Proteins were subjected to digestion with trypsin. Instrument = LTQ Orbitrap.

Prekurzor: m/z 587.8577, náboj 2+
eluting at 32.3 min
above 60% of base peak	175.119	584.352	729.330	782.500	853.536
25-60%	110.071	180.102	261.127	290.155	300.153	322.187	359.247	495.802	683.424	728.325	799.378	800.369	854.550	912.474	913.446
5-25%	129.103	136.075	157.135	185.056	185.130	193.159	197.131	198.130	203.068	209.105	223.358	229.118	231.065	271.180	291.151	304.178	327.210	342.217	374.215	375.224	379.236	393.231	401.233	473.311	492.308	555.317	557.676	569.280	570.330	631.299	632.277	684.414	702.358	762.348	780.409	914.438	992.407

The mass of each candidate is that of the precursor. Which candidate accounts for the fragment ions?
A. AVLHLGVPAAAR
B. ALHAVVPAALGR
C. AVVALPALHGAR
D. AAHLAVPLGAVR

Best fit: B

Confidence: firm
Peak identities: imm. H at 110.071; a2 at 157.135; y1 at 175.119; b2 at 185.130; b3-H2O at 304.178; b3 at 322.187; y7 2+ at 342.217; b4-H2O at 375.224; b4 at 393.231; y10 2+ at 495.802; y6 at 584.352; y7 at 683.424; y8 at 782.500; y9 at 853.536